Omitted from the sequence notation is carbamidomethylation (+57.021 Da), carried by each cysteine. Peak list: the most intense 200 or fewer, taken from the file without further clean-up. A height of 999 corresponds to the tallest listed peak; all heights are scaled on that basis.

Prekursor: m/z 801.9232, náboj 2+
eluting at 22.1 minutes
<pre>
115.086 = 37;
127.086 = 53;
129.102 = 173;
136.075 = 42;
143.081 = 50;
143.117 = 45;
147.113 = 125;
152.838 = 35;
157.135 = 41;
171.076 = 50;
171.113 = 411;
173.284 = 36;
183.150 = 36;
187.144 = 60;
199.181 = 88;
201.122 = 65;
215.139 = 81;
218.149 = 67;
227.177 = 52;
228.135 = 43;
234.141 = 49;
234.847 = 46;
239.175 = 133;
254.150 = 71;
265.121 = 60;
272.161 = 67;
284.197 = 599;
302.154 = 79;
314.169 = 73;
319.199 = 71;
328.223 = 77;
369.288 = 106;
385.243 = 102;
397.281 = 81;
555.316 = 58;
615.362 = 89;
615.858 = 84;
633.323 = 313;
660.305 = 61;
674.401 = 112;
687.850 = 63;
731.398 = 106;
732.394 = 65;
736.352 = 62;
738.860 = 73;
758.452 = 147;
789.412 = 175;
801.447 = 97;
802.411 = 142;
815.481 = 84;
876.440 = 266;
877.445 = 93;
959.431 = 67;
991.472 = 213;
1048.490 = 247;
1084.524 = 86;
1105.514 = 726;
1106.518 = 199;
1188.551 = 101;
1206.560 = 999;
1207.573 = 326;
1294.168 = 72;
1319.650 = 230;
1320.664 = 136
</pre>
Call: VAIITGGN[+0.9840]SGVGEQTAK (confidence 0.99)
Chemical formula: C67H115N19O26 | Calculated monoisotopic mass: 1601.8261 Da | Precursor error: +3.6 ppm | Bond coverage: 12 of 16 | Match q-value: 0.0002 | Source protein: Oxidoreductase, short chain dehydrogenase/reductase family protein (ANACAC_00898, B0MBV8)
Annotation: 1206.56 [y13], 1105.51 [y12], 284.20 [b3], 171.11 [b2], 1207.57 [y13 13C], 633.32 [y6], 876.44 [y9], 1048.49 [y11], 1319.65 [y14], 991.47 [y10], 1106.52 [y12 13C], 789.41 [y8], 129.10 [y1-H2O], 1320.66 [y14 13C], 147.11 [y1], 369.29 [a4], 385.24 [internal IITG], 1188.55 [y13-H2O], 877.45 [y9 13C], 199.18 [internal II-CO], 397.28 [b4], 215.14 [internal IT], 328.22 [internal IIT], 319.20 [y3], 254.15 [internal ITG-H2O], 272.16 [internal ITG], 218.15 [y2], 201.12 [y2-NH3], 187.14 [internal IT-CO], 227.18 [internal II], 143.12 [a2]

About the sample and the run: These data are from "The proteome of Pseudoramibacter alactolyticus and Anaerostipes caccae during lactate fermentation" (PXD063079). Species listed for the study: Anaerostipes caccae and Pseudoramibacter alactolyticus. The sample: material: cells; time: mid-exponential phase. Proteins were digested with trypsin. Note that the data were acquired on Q Exactive with HCD fragmentation.